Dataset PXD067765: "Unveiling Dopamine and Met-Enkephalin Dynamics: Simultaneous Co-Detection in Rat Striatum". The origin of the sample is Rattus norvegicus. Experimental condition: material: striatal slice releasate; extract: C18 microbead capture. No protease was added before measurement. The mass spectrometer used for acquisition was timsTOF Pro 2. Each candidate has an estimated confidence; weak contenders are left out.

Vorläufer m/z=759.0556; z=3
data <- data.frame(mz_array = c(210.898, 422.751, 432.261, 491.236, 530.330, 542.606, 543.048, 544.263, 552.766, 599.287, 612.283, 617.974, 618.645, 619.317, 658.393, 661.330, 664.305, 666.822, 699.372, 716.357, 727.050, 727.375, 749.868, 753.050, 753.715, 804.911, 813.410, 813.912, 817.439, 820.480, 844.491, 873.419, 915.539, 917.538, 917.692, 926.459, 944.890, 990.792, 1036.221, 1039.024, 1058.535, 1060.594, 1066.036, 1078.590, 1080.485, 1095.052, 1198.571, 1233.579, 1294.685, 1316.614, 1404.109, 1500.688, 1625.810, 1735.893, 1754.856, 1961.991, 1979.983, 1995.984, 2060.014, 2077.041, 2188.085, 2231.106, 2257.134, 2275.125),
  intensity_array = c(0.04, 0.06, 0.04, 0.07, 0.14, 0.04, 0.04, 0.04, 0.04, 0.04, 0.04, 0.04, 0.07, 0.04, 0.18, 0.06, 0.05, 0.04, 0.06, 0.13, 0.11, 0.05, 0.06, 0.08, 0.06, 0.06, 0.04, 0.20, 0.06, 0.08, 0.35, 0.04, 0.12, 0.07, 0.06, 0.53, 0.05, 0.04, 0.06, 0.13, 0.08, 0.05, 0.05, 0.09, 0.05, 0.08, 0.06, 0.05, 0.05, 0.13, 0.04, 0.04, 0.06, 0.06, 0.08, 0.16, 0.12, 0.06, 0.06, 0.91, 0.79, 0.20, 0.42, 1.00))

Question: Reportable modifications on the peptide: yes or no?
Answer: No modifications to list.

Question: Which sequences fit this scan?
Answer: PTPKPEPSFSEYASVQVQRK
Assignment confidence: secure, 99%

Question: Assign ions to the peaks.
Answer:
530.33,y_4
658.39,y_5
844.49,y_7
422.75,y_7^2
915.54,y_8
1078.59,y_9
1294.69,y_11
1625.81,y_14
813.41,y_14^2
1754.86,y_15
926.46,y_16^2
1979.98,y_17
2077.04,y_18
1039.02,y_18^2
599.29,b_11^2
873.42,b_16^2
1060.59,y_9-H2O
804.91,y_14-NH3^2
1961.99,y_17-H2O
2060.01,y_18-NH3
1500.69,b_14-H2O
753.05,precursor-H2O^3
2275.13,precursor

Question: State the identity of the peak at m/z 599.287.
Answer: The signal at m/z 599.287 is annotated b_11^2: the first 11 residues (PTPKPEPSFSE), charge 2+.

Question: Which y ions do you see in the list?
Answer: y4, y5, y7, y8, y9, y11, y14, y15, y16, y17 and y18.

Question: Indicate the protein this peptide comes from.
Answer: Tyrosine-protein phosphatase non-receptor type substrate 1 (Sirpa, P97710), residues 490 to 509 (not unique: other genes encoding it, 1).